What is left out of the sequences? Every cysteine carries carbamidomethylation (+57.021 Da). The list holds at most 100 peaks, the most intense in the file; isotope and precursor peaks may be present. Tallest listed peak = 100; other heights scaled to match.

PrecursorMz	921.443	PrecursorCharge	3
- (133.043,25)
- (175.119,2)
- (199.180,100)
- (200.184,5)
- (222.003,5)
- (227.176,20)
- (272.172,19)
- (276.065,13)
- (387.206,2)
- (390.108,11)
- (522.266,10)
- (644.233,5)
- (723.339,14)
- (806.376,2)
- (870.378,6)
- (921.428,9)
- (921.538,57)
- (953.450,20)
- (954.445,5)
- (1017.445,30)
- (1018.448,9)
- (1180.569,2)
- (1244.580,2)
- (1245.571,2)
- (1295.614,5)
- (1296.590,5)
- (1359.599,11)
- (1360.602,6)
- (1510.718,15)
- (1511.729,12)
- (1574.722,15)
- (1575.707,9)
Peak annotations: 199.180 a2, 1017.445 y8, 133.043 immonium C(cam), 953.450 y8-CH4SO, 227.176 b2, 272.172 y2, 1574.722 y13, 1510.718 y13-CH4SO, 723.339 y6, 276.065 internal CD, 1511.729 y13-CH4SO isotope, 390.108 internal CDN, 1359.599 y11, 522.266 y4, 1018.448 y8 isotope, 870.378 y7, 1360.602 y11 isotope, 954.445 y8-CH4SO isotope, 200.184 a2 isotope, 806.376 y7-CH4SO, 1180.569 y10-CH4SO, 387.206 b3, 175.119 y1, 1244.580 y10
Best match: IICDNTGITTVSKN[Deamidated]NIFM[Oxidation]SNSYPR
Chance of being right: 65%
Could also be: IICDNTGITTVSKNN[Deamidated]IFM[Oxidation]SNSYPR 25%
From protein: Myeloperoxidase (MPO, P05164)
Position in protein: 702-725
Species: Homo sapiens

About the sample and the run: The origin of the sample is Homo sapiens. Sample conditions: material: archaeological dental calculus. Digest: trypsin. Acquisition instrument: Q Exactive.